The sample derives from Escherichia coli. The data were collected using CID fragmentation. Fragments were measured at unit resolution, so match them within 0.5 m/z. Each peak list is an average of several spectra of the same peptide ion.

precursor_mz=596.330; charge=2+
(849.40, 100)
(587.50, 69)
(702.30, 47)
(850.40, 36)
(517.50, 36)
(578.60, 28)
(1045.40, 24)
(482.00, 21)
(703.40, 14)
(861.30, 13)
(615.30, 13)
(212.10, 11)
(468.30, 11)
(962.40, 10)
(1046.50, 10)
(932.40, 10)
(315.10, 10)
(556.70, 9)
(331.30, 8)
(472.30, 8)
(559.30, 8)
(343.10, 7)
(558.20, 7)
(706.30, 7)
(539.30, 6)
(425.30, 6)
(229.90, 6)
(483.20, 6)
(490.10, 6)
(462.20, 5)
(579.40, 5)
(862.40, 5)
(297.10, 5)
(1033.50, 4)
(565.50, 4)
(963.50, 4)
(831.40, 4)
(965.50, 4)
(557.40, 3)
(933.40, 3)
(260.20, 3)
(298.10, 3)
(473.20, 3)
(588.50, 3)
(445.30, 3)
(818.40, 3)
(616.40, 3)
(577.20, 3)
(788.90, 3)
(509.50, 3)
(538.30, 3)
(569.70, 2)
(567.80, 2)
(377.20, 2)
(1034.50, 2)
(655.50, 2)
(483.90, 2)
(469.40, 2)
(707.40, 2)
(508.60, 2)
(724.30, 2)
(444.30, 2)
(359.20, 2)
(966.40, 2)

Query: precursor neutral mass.
From (m/z − 1.00728) × 2 we get 1190.645 Da.

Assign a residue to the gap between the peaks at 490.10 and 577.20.
With a residue mass of 87.03, serine (S) matches the gap of 87.10.

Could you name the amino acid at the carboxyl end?
K = lysine.

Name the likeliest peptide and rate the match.
GTAIFSFHAIK, 99%

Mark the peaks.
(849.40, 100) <y7+>
(587.50, 69) <parent-H2O++>
(702.30, 47) <y6+>
(850.40, 36) <y7+ iso1>
(517.50, 36) <y9++>
(578.60, 28) <?>
(1045.40, 24) <b10+>
(482.00, 21) <y8++>
(703.40, 14) <y6+ iso1>
(861.30, 13) <b8+>
(615.30, 13) <y5+>
(212.10, 11) <b3-H2O+>
(468.30, 11) <y4+>
(962.40, 10) <y8+>
(1046.50, 10) <b10+ iso1>
(932.40, 10) <b9+>
(315.10, 10) <a4+>
(556.70, 9) <?>
(331.30, 8) <y3+>
(472.30, 8) <b5-H2O+>
(559.30, 8) <?>
(343.10, 7) <b4+>
(558.20, 7) <?>
(706.30, 7) <b7-H2O+>
(539.30, 6) <?>
(425.30, 6) <y7++>
(229.90, 6) <?>
(483.20, 6) <?>
(490.10, 6) <b5+>
(462.20, 5) <a5+>
(579.40, 5) <?>
(862.40, 5) <b8+ iso1>
(297.10, 5) <?>
(1033.50, 4) <y9+>
(565.50, 4) <?>
(963.50, 4) <y8+ iso1>
(831.40, 4) <y7-H2O+>
(965.50, 4) <?>
(557.40, 3) <?>
(933.40, 3) <b9+ iso1>
(260.20, 3) <y2+>
(298.10, 3) <?>
(473.20, 3) <b5-H2O+ iso1>
(588.50, 3) <?>
(445.30, 3) <?>
(818.40, 3) <?>
(616.40, 3) <y5+ iso1>
(577.20, 3) <b6+>
(788.90, 3) <?>
(509.50, 3) <?>
(538.30, 3) <?>
(569.70, 2) <?>
(567.80, 2) <y10++>
(377.20, 2) <?>
(1034.50, 2) <y9+ iso1>
(655.50, 2) <?>
(483.90, 2) <?>
(469.40, 2) <y4+ iso1>
(707.40, 2) <b7-H2O+ iso1>
(508.60, 2) <?>
(724.30, 2) <b7+>
(444.30, 2) <?>
(359.20, 2) <?>
(966.40, 2) <?>

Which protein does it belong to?
UDP-4-amino-4-deoxy-L-arabinose--oxoglutarate aminotransferase (arnB, P77690), residues 178 to 188.

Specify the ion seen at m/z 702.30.
m/z: 702.30 | Ion: y6+ | Description: the last 6 residues (SFHAIK), charge 1+

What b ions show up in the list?
b4, b5, b6, b7, b8, b9 and b10.